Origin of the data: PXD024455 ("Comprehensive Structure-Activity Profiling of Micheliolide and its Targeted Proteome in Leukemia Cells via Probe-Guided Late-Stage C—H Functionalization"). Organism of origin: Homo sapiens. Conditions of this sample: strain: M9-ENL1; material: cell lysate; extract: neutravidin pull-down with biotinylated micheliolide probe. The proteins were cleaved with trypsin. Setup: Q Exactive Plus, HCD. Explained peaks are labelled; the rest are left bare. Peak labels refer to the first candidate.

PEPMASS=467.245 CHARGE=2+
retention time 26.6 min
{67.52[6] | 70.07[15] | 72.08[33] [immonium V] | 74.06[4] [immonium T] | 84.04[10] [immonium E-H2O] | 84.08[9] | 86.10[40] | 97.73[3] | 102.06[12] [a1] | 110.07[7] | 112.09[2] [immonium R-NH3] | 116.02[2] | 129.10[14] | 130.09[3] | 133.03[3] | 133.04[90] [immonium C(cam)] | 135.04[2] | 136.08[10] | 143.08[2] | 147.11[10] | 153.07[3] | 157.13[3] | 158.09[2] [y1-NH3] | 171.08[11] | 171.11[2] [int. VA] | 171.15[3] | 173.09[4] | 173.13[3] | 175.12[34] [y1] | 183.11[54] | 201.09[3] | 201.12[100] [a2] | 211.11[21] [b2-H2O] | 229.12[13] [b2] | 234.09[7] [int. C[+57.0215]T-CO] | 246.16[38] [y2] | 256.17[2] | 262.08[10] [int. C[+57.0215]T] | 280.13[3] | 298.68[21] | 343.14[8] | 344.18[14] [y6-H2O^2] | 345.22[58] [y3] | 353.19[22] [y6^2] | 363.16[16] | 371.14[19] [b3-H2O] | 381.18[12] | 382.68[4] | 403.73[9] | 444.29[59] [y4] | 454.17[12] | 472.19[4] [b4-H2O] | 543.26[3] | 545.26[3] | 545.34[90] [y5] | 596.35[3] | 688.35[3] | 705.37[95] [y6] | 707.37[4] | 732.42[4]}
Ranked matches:
- EVC[+57.0215]TVVAR (confidence 0.99)
Mods: carbamidomethylation on C3 | Molecular formula: C38H68N12O13S | Explained intensity: 70% | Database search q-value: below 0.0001 | Organism: Homo sapiens | Precursor neutral mass: 932.475 Da